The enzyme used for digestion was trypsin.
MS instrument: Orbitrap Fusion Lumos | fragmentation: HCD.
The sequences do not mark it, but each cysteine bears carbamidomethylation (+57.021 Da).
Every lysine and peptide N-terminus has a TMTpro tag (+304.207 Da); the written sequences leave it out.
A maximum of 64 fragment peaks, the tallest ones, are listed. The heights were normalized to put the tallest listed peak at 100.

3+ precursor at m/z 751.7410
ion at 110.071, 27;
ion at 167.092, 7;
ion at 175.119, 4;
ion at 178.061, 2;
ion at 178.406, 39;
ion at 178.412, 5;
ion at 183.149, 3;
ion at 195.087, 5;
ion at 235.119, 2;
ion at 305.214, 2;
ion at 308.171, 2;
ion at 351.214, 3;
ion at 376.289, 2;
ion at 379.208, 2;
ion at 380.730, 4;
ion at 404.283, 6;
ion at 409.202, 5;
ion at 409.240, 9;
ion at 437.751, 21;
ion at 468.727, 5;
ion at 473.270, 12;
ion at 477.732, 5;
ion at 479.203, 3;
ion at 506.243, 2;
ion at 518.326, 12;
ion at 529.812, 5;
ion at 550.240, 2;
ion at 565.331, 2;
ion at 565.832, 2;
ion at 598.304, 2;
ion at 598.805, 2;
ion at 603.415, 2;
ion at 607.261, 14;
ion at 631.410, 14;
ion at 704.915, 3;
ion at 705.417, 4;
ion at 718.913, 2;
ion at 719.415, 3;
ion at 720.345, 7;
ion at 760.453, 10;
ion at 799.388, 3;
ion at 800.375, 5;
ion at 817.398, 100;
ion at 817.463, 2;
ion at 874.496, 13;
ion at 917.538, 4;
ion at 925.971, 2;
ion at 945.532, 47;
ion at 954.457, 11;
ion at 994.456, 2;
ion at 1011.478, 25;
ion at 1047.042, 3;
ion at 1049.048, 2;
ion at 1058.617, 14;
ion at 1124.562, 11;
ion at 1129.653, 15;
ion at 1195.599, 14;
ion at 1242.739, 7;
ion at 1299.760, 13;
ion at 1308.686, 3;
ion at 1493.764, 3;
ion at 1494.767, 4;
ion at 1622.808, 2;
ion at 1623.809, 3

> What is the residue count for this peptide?
It contains 20 residues.

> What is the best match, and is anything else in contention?
  VNIEGGAIALGHPLGASGCR (0.99)

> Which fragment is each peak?
817.398: y8
945.532: b7
110.071: immonium H
1011.478: y10
1129.653: b9
1195.599: y12
631.410: b3
1058.617: b8
607.261: y6
1299.760: b11
874.496: b6
518.326: b2
954.457: y9
1124.562: y11
760.453: b4
167.092: internal GH-CO
720.345: y7
1242.739: b10
404.283: b1
409.202: y8^2+
477.732: y9^2+
468.727: y9-H2O^2+
800.375: y8-NH3
195.087: internal GH
1494.767: y16 isotope
917.538: a7
175.119: y1
479.203: y4
799.388: y8-H2O
1308.686: y13
1493.764: y16
1623.809: y17 isotope
719.415: b12^2+ isotope
718.913: b12^2+
235.119: internal HP
598.805: y12^2+ isotope
379.208: internal ALGH
376.289: a1
550.240: y5
603.415: a3
308.171: internal LGH
305.214: intact tag
1622.808: y17
598.304: y12^2+
994.456: y10-NH3
506.243: y10^2+